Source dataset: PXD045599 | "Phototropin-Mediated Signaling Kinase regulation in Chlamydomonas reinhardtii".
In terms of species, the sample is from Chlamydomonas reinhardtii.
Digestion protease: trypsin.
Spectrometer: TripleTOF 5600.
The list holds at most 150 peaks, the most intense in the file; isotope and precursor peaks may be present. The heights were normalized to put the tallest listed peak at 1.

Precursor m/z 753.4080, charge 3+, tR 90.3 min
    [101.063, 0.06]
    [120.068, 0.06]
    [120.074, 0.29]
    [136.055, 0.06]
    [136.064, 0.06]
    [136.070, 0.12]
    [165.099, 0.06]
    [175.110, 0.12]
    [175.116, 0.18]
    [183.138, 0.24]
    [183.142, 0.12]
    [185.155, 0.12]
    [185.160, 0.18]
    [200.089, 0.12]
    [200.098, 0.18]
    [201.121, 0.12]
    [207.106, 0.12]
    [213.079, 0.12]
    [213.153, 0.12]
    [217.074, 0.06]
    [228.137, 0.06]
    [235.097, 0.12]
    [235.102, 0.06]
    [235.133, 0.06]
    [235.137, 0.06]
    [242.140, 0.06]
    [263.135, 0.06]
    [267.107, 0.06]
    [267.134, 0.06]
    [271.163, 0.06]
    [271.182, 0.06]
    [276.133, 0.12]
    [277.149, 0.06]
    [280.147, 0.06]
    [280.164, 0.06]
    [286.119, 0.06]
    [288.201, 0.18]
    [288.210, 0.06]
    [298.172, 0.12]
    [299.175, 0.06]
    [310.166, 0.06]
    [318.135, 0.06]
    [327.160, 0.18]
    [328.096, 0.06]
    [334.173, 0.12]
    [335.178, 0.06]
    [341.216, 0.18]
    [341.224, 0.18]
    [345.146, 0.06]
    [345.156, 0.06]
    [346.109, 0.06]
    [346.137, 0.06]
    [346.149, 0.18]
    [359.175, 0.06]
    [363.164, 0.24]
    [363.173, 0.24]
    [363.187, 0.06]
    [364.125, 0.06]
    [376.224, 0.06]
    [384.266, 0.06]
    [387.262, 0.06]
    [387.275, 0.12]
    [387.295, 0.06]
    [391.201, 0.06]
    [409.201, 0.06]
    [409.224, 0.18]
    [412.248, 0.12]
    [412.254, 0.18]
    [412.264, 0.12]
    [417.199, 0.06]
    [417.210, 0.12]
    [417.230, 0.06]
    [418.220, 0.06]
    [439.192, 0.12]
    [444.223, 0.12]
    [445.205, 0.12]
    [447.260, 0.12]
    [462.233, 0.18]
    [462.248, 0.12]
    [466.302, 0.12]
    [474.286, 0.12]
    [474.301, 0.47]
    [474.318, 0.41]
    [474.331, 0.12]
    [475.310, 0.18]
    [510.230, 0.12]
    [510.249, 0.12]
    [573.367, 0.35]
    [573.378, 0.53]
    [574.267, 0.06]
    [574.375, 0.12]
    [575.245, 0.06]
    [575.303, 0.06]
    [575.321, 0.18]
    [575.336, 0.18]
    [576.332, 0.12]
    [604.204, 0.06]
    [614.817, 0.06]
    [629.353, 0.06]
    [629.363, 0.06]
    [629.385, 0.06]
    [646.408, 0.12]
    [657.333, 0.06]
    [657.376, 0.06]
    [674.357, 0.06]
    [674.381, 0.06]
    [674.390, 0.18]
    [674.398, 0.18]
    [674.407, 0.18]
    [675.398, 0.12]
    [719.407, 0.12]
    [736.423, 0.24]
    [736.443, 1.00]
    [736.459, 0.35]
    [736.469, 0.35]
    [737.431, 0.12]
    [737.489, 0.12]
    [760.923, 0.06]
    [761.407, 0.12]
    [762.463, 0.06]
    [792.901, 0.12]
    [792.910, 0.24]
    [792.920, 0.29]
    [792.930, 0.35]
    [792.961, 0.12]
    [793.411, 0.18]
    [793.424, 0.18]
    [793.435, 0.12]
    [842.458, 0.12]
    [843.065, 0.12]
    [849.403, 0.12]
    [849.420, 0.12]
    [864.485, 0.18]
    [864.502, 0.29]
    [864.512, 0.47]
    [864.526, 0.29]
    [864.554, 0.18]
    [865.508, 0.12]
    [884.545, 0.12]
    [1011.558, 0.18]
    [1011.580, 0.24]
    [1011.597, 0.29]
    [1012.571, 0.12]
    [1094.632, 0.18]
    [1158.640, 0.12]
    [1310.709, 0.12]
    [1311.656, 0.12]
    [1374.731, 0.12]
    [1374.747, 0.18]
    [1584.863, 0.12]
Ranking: {"LVQAYVPLSEM[Oxidation]FQYVSVLR": 0.99}
Modifications: oxidation on M11
Calculated mass: 2257.1817 Da
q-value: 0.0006
Source protein: Elongation factor G, chloroplastic (CHLRE_02g076250v5, A0A2K3E076)
Organism: Chlamydomonas reinhardtii
Precursor neutral mass: 2257.202 Da
Explained peaks: 175.12 y1 +R; 288.20 y2 +L; 387.28 y3 +V; 474.30 y4 +S; 573.37 y5 +V; 736.44 y6 +Y; 864.50 y7 +Q; 1011.56 y8 +F; 792.91 y13(2+); 842.46 y14(2+) +V; 341.22 b3 +LVQ; 412.25 b4 +A; 575.32 b5 +Y; 674.39 b6 +V; 271.18 y2-NH3; 719.41 y6-NH3; 334.17 internal AYV; 363.16 internal QAY; 462.23 internal VQAY; 335.18 internal AYV iso1; 574.38 y5 iso1; 675.40 b6 iso1